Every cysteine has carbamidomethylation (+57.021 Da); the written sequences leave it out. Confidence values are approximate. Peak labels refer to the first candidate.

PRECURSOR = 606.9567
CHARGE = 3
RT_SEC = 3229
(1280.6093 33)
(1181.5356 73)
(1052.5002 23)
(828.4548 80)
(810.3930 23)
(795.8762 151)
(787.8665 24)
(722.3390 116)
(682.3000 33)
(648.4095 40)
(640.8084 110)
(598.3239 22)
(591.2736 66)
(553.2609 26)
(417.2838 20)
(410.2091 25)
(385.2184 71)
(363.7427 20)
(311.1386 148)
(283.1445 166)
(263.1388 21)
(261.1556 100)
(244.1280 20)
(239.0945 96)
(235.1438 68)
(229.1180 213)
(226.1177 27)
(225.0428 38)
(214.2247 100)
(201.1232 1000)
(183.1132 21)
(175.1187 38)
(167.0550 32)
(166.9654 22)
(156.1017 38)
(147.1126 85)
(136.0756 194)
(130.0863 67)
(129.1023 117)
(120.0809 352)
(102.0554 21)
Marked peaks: 147.1126 [y1]; 261.1556 [y2]; 553.2609 [y4]; 682.3000 [y5]; 810.3930 [y6]; 1052.5002 [y8]; 1181.5356 [y9]; 591.2736 [y9++]; 1280.6093 [y10]; 640.8084 [y10++]; 722.3390 [y11++]; 795.8762 [y12++]; 229.1180 [b2]; 129.1023 [y1-H2O]; 130.0863 [y1-NH3]; 244.1280 [y2-NH3]; 201.1232 [a2]; 235.1438 [int(YV-CO)]; 263.1388 [int(YV)]; 283.1445 [int(FY-CO)]; 311.1386 [int(FY)]; 410.2091 [int(FYV)]; 102.0554 [imm E]; 120.0809 [imm F]; 136.0756 [imm Y]
Possible sequences:
- DIFYVENQKEYENK (confidence 99%)
Mods: none
Explained intensity: 83%
Bonds covered: 10 of 13
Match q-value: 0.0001
Protein's organism: Mus musculus
Order taken from the database: D1-I2, N7-Q8, Y11-E12

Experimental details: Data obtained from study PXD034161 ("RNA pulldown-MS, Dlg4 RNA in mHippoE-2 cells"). The biological material was derived from Mus musculus. Conditions of this sample: strain: mHippoE-2; material: hippocampal cell line lysate; extract: RNA pulldown, streptavidin-agarose, biotin elution. The digestion used trypsin. Spectra were acquired on Q Exactive HF.